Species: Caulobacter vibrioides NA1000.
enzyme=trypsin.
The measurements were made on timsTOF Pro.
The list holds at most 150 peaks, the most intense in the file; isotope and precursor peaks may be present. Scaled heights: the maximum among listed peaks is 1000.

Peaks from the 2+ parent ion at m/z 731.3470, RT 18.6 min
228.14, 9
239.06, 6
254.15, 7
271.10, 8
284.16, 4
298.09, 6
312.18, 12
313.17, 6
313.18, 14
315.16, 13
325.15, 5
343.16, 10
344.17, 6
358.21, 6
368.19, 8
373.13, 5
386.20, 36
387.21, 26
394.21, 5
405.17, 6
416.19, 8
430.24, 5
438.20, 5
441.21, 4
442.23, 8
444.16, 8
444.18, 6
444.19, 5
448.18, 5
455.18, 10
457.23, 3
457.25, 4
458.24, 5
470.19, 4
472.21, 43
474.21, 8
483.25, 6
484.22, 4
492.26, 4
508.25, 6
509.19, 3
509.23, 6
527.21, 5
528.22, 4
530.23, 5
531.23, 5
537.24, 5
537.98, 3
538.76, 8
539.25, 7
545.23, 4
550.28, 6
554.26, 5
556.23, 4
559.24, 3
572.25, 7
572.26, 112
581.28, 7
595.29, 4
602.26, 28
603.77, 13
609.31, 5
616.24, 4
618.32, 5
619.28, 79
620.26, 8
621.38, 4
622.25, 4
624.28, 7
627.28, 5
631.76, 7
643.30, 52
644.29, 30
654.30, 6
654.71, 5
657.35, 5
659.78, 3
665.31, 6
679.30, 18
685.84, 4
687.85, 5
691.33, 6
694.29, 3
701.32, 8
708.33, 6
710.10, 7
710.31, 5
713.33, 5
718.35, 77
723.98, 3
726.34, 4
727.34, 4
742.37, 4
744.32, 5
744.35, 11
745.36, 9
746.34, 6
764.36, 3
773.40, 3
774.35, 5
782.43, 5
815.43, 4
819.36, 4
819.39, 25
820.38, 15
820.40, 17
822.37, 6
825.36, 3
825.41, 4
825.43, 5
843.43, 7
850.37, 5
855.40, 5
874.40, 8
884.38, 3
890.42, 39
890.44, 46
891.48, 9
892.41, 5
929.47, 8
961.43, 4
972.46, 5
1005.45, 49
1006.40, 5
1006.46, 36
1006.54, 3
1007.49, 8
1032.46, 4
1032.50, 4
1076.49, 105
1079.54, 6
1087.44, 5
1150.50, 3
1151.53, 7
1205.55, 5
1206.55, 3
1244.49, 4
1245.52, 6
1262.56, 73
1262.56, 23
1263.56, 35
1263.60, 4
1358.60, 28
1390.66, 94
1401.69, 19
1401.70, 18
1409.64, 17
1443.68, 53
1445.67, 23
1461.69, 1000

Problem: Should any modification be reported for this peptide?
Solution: Yes, specifically carbamidomethylation on C11.

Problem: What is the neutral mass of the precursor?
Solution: 1460.679 Da, i.e. (m/z − 1.00728) × 2.

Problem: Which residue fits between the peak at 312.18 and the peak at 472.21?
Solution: The gap is 160.03, which matches cysteine (C) with carbamidomethylation, residue mass 160.03.

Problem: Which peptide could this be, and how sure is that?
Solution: AKGEADATVFC(+57.02)HR
Est. probability: 99%

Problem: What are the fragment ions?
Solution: 1461.69 = precursor, 572.26 = b(6), 1076.49 = y(9), 1390.66 = y(12), 619.28 = y(4), 718.35 = y(5), 1262.56 = y(11), 643.30 = b(7), 1005.45 = y(8), 890.44 = y(7), 472.21 = y(3), 1006.46 = y(8) 13C, 386.20 = b(4), 1263.56 = y(11) 13C, 602.26 = y(4)-NH3, 819.39 = y(6), 820.40 = y(6) 13C, 315.16 = internal KGE, 312.18 = y(2), 744.35 = b(8), 455.18 = y(3)-NH3, 368.19 = b(4)-H2O, 701.32 = y(5)-NH3, 538.76 = y(9)++, 843.43 = b(9), 358.21 = a(4), 1245.52 = y(11)-NH3, 554.26 = b(6)-H2O, 972.46 = b(10)-H2O, 1205.55 = y(10), 726.34 = b(8)-H2O, 825.41 = b(9)-H2O, 727.34 = b(8)-H2O 13C, 815.43 = a(9), 1150.50 = b(11), 457.23 = b(5), 1206.55 = y(10) 13C